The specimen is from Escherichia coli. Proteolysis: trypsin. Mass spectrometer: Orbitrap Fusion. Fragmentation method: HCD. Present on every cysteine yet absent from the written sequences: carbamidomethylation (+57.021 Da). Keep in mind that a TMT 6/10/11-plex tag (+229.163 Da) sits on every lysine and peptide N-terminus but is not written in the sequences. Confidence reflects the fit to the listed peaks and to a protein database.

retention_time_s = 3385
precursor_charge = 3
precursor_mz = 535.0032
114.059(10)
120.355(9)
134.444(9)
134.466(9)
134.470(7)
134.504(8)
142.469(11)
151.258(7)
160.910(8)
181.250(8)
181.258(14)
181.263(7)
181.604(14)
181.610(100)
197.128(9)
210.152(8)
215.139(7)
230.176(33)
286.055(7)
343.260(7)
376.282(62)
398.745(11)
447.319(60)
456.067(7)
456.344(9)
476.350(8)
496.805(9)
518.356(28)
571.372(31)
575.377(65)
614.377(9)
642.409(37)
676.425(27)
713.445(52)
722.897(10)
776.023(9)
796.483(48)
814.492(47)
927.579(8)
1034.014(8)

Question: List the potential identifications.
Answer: IIDAATLTGAAK
Conf.: 0.99
Other candidates: none

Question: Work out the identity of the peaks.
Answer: 376.282 -> y1 +K, 447.319 -> y2 +A, 518.356 -> y3 +A, 575.377 -> y4 +G, 676.425 -> y5 +T, 343.260 -> b1 +I, 456.344 -> b2 +I, 571.372 -> b3 +D, 642.409 -> b4 +A, 713.445 -> b5 +A, 814.492 -> b6 +T, 927.579 -> b7 +L, 796.483 -> b6-H2O

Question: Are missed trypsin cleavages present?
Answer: Missed cleavages: none.

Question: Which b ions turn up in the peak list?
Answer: b1, b2, b3, b4, b5, b6 and b7.

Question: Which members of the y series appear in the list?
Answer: y1, y2, y3, y4 and y5.

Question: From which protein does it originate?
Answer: Peptidase B (pepB, P58473), residues 299 to 310.